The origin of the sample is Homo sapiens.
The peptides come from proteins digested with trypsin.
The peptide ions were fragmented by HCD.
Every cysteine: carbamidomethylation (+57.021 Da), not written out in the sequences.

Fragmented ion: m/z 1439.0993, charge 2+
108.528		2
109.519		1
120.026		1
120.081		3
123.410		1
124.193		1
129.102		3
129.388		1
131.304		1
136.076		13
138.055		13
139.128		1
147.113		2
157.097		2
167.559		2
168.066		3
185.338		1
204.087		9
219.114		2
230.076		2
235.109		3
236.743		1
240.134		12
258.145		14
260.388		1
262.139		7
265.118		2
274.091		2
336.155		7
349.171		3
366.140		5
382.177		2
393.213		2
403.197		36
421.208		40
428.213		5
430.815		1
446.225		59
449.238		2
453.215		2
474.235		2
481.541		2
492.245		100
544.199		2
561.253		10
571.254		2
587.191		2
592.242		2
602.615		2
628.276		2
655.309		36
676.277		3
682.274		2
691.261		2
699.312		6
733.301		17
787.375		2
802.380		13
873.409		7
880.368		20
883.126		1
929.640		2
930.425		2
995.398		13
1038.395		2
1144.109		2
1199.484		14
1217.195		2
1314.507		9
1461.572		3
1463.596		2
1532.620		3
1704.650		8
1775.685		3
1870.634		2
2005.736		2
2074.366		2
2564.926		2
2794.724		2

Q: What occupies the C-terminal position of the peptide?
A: Lysine (K).

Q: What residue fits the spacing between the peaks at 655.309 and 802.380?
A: The two peaks differ by 147.071; this matches phenylalanine (F), residue mass 147.068.

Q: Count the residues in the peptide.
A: Residues: 27.

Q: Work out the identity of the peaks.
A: 120.081: imm F; 129.102: a1; 136.076: imm Y; 147.113: y1; 157.097: b1; 219.114: int. FA; 230.076: int. GGD; 235.109: int. YA; 240.134: b2-H2O; 258.145: b2; 262.139: y2; 265.118: int. TY; 336.155: int. TYA; 349.171: y3; 382.177: int. AYF; 393.213: a3; 403.197: b3-H2O; 421.208: b3; 428.213: y4-H2O; 446.225: y4; 453.215: int. AYFA; 474.235: b4-H2O; 492.245: b4; 561.253: y5; 655.309: b5; 676.277: y6; 733.301: y7; 802.380: b6; 873.409: b7; 880.368: y8; 930.425: b8; 995.398: y9; 1038.395: y21^2; 1199.484: y11; 1314.507: y12; 1461.572: y13; 1532.620: y14; 1704.650: y16; 1775.685: y17

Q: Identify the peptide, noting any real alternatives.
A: [+43.0058]-LTYAYFAGGDAGDAFDGFDFGDDPSDK [secure]

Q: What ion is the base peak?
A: For m/z 492.245, the assignment is b4: the first 4 residues (LTYA), charge 1+.